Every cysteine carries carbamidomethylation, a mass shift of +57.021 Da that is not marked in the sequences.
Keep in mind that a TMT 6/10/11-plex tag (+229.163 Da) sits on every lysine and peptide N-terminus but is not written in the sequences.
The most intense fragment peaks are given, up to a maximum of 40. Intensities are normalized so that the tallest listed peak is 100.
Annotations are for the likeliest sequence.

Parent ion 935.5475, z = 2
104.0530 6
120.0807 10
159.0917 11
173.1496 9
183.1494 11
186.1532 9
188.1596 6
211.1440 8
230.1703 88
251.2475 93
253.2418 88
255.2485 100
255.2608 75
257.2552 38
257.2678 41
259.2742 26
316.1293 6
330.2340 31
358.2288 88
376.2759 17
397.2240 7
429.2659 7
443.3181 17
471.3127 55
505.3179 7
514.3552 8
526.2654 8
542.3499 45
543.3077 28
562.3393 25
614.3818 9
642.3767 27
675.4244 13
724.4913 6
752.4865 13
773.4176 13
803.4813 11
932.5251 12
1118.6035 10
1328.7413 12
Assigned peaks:
| m/z | ion |
|---|---|
| 159.0917 | immonium W |
| 230.1703 | whole tag |
| 330.2340 | a1 |
| 358.2288 | b1 |
| 376.2759 | y1 |
| 397.2240 | int PIW |
| 443.3181 | a2 |
| 471.3127 | b2 |
| 505.3179 | y2 |
| 514.3552 | a3 |
| 526.2654 | int PIWE |
| 542.3499 | b3 |
| 562.3393 | y3 |
| 675.4244 | y4 |
| 724.4913 | a5 |
| 752.4865 | b5 |
| 803.4813 | y5 |
| 932.5251 | y6 |
| 1118.6035 | y7 |
| 1328.7413 | y9 |
Suggested sequence: QLAPIWEQLGEK (0.99)
Modifications: only the fixed ones | Chemical formula: C81[13C]8H142N18[15N]2O23 | Monoisotopic mass: 1869.0766 Da | Precursor mass error: +2.1 ppm | Matched intensity: 44% | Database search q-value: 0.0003 | Protein's organism: Cyprinodon variegatus | Precursor neutral mass: 1869.080 Da | Residues whose order the peaks leave open: P4-I5

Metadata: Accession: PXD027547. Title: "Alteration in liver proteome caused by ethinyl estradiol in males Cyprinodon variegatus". The sample was sourced from Cyprinodon variegatus. Experimental condition: run type: fraction series; material: liver; sex: male; TMT mix: 5 ethinyl estradiol 100 ng/L pools and 5 solvent control (DMSO) pools; time: 7 days exposure. Proteins were cut into peptides with trypsin. The instrument was LTQ Orbitrap Elite.